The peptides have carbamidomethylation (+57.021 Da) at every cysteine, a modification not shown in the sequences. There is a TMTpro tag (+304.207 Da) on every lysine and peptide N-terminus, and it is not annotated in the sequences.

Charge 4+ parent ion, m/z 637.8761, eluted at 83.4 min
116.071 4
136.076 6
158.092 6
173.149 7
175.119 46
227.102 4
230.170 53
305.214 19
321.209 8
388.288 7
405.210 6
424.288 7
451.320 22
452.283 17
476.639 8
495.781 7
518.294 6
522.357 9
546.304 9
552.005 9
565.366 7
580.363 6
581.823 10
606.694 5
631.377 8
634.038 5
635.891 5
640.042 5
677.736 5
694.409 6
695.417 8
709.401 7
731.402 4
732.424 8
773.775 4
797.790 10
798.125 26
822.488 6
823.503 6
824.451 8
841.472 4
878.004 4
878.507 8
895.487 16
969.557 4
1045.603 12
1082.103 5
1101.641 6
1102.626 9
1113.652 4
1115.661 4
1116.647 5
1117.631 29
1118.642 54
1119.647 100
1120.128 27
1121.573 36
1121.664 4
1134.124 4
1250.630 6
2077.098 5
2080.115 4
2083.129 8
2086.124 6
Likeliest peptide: KEKEPEYTLLTER, 0.99
Elemental formula: C96[13C]21H193N21[15N]6O34; Cleavages seen: 8 of 12; Species: Homo sapiens; Measured neutral mass: 2547.475 Da; Order not shown by the fragments: K1-K3, P5-E6, T11-E12
Peaks accounted for: Imm-Y 136.076; y1-17 158.092; y1 175.119; tag ion 305.214; y3 405.210; b4^3+ 476.639; y4 518.294; b6^3+ 552.005; y5 631.377; b8^3+ 640.042; b9^3+ 677.736; y6 732.424; y7 895.487; y10 1250.630

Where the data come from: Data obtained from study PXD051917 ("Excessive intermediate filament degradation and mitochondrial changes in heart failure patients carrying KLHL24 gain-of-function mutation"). Sample origin: Homo sapiens. enzyme=trypsin. The measurements used Orbitrap Exploris 480 as the mass spectrometer and HCD for fragmentation.